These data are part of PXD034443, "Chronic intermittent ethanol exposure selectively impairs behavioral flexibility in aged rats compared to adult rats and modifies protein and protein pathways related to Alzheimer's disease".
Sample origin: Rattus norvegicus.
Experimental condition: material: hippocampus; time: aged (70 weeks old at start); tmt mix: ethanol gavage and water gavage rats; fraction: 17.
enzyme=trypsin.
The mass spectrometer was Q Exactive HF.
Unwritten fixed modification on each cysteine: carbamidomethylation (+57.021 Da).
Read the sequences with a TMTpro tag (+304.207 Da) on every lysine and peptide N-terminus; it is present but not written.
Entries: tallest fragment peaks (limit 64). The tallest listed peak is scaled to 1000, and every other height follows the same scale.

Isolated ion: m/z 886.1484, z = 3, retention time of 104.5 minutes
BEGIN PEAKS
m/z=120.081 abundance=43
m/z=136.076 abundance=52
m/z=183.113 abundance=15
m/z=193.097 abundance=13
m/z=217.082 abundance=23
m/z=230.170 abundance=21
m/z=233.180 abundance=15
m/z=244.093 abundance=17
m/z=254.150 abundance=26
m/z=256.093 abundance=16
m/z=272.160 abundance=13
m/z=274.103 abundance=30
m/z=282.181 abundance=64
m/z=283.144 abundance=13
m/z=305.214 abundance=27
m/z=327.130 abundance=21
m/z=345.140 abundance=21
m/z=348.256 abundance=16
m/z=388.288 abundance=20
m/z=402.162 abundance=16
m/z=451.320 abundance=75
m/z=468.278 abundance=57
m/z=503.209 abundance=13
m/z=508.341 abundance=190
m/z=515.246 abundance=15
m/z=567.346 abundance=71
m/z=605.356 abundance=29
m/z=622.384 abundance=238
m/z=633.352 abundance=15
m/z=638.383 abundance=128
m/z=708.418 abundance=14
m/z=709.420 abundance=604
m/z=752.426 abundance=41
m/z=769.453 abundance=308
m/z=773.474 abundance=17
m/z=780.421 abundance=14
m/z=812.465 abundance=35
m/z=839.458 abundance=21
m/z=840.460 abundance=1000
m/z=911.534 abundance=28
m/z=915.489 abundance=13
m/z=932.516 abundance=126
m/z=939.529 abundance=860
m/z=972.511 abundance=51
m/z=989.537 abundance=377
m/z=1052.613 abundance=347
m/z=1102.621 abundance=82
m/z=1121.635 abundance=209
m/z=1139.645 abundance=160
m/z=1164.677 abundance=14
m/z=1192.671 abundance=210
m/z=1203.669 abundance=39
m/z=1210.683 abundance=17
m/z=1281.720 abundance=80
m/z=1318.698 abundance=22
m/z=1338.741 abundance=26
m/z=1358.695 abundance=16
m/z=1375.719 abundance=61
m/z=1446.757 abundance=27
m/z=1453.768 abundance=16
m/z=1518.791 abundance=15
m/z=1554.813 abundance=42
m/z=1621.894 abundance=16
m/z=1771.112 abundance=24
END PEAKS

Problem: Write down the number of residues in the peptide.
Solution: The peptide is 20 residues long.

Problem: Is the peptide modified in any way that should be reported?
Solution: Nope.

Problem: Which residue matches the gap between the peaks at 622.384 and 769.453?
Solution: Observed 147.069, residue mass 147.068, matched to phenylalanine (F).

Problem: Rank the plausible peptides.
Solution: {"YVAAMVLSAAGDTLGYFNGK": "99%"}

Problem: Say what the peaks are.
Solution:
- 840.460: b(5)
- 939.529: b(6)
- 709.420: b(4)
- 989.537: y(6)
- 1052.613: b(7)
- 769.453: y(4)
- 622.384: y(3)
- 1192.671: b(9)-H2O
- 1121.635: b(8)-H2O
- 508.341: y(2)
- 1139.645: b(8)
- 638.383: b(3)
- 932.516: y(5)
- 1102.621: y(7)
- 1281.720: b(10)
- 451.320: y(1)
- 567.346: b(2)
- 1375.719: y(10)
- 468.278: b(1)
- 136.076: imm Y
- 972.511: y(6)-NH3
- 120.081: imm F
- 1554.813: b(13)
- 752.426: y(4)-NH3
- 1203.669: y(8)
- 812.465: a(5)
- 274.103: int(GDT)
- 605.356: y(3)-NH3
- 911.534: a(6)
- 1446.757: y(11)
- 305.214: cleaved tag
- 254.150: int(LSA-H2O)
- 1338.741: b(11)
- 217.082: int(DT)
- 1318.698: y(9)
- 345.140: int(AGDT)
- 1210.683: b(9)
- 244.093: int(AGD)
- 1358.695: y(10)-NH3
- 1453.768: b(12)
- 256.093: int(GDT-H2O)
- 915.489: y(5)-NH3
- 272.160: int(LSA)

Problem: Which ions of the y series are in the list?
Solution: y1, y2, y3, y4, y5, y6, y7, y8, y9, y10 and y11.

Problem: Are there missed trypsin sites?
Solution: None present.

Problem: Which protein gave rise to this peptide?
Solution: ADP-ribosylhydrolase ARH1 (Adprh, Q02589), residues 9 to 28.

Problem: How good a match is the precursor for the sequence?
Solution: Calculation gives m/z 886.1482, hence an error of +0.2 ppm.